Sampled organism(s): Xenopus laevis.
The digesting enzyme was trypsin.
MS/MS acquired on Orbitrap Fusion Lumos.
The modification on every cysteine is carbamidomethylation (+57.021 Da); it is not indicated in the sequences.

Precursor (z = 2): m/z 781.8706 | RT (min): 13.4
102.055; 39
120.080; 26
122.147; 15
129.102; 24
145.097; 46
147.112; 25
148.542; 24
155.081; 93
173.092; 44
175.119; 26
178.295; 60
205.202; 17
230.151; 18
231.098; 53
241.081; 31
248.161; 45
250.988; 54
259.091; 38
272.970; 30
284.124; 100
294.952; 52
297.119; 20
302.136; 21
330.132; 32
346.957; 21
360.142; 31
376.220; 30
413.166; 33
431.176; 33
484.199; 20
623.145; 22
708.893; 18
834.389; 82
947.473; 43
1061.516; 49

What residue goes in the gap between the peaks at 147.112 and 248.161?
Spacing 101.049 -> threonine (T), residue mass 101.048.

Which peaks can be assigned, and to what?
y1 (147.112); y2 (248.161); y3 (376.220); y7 (834.389); y8 (947.473); y9 (1061.516); b2 (173.092); b3 (302.136); b4 (431.176); y1-18 (129.102); y2-18 (230.151); b2-18 (155.081); b3-18 (284.124); b4-18 (413.166); b5-18 (484.199); a2 (145.097); internal TE (231.098); internal EE-18 (241.081); internal EE (259.091); internal EEA (330.132); internal TEE (360.142); Imm-E (102.055)

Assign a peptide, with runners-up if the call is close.
ATEEANLSNEQQTK
Est. probability: 99%

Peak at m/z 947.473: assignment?
The m/z 947.473 peak is y8, meaning the last 8 residues (LSNEQQTK), charge 1+.

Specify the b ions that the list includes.
b2, b3 and b4.